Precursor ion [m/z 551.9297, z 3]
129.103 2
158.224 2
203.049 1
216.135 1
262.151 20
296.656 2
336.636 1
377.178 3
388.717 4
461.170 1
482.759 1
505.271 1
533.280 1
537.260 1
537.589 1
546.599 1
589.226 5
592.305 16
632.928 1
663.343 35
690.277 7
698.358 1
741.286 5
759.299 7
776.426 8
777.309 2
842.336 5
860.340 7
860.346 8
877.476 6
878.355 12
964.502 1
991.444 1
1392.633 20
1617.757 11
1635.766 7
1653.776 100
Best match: M(ox)E(-h2o)TTQTSTIASKDSR
Match probability: 80%
Not ruled out: M(ox)ET(-h2o)TQTSTIASKDSR (5%); M(ox)ETT(-h2o)QTSTIASKDSR (5%)
Positional isomers that this scan does not fully resolve.
From protein: Serine transporter SdaC (sdaC, P0AAD7)
Assignments for the first candidate: 216.135 (int SK) | 262.151 (y2) | 296.656 (y5²⁺) | 377.178 (y3) | 388.717 (y7²⁺) | 461.170 (b4) | 482.759 (y9²⁺) | 505.271 (y4) | 533.280 (y10²⁺) | 589.226 (b5) | 592.305 (y5) | 663.343 (y6) | 690.277 (b6) | 698.358 (y13²⁺) | 759.299 (b7-H2O) | 776.426 (y7) | 777.309 (b7) | 860.346 (b8-H2O) | 877.476 (y8) | 878.355 (b8) | 964.502 (y9) | 991.444 (b9) | 1392.633 (b13) | 1653.776 (precursor)

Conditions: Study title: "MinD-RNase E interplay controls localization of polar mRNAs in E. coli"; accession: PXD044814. The biological material was derived from Escherichia coli. Enzyme: trypsin. These spectra were measured on Q Exactive Plus. Multiply charged fragments may be listed at their singly charged m/z, since the data were charge-deconvoluted.